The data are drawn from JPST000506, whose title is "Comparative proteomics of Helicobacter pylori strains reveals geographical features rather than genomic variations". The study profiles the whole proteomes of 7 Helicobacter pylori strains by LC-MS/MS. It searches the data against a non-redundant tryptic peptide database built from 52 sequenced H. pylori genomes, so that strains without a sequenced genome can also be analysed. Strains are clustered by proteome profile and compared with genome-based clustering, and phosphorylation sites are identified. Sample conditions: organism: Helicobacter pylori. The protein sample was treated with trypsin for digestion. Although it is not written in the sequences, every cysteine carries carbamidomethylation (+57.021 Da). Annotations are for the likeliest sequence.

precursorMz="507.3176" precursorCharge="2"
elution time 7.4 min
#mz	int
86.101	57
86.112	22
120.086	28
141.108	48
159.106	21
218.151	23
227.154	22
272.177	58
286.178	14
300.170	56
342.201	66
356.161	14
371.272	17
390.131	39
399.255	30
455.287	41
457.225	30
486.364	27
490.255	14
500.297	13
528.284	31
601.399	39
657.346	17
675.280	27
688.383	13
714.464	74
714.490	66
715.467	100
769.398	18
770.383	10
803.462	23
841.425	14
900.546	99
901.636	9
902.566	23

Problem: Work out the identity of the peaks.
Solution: y(7) 900.546, y(6) 714.464, LDL internal 342.201, a(2) 272.177, b(2) 300.170, LDLL internal 455.287, y(5) 601.399, b(4) 528.284, y(4) 486.364

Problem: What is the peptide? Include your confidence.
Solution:
#1 IWLDLLLK, probability 98%